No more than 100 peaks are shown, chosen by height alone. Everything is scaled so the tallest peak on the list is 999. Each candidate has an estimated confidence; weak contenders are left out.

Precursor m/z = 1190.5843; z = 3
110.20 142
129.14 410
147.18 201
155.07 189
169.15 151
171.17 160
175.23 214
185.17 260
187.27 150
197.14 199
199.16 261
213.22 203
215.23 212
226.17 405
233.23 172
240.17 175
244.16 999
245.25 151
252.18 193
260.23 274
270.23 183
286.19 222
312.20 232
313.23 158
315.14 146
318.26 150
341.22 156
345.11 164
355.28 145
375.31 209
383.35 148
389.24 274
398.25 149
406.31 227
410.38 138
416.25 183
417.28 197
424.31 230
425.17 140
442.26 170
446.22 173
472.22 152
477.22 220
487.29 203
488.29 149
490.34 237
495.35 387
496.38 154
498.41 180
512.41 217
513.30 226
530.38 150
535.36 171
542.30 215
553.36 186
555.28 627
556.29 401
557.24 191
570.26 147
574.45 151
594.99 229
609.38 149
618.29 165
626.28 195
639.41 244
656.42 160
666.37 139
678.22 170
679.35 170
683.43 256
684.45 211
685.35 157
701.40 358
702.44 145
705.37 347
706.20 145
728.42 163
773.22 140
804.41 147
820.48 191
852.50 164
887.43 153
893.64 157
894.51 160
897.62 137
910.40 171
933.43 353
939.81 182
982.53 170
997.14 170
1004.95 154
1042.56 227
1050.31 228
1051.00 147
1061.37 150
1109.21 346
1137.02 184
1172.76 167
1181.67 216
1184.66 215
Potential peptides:
- ENPTALFHQVC[Carbamidomethyl]GDR[Deamidated]PATLLLESADIDSKDDLK	uncertain, 40%
- ENPTALFHQ[Deamidated]VC[Carbamidomethyl]GDRPATLLLESADIDSKDDLK	outside chance, 30%
Measured neutral mass: 3568.731 Da
Fragment assignments, taking the likeliest candidate: 110.20 H immonium, 129.14 y1-H2O, 147.18 y1, 226.17 b2-H2O, 244.16 b2, 260.23 y2, 341.22 b3, 375.31 y3, 442.26 b4, 490.34 y4, 495.35 b5-H2O, 496.38 b5-H2O M+1, 513.30 b5, 618.29 y5, 626.28 b6, 701.40 y19+++, 705.37 y6, 706.20 y6 M+1, 820.48 y7, 910.40 b8, 933.43 y8 or y25+++, 1004.95 b18++, 1051.00 y19++

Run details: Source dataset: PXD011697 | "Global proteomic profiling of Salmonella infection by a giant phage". Biological source: Salmonella phage SPN3US. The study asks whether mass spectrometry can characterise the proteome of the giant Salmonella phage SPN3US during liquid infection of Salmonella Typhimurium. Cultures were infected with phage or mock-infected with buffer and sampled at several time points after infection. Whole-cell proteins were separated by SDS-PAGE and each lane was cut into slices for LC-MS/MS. Sample details: material: cells; medium: M9CA medium with glucose. The proteins had been digested by trypsin. MS/MS acquired on Orbitrap Fusion Lumos. Fragments were measured at unit resolution, so match them within 0.5 m/z.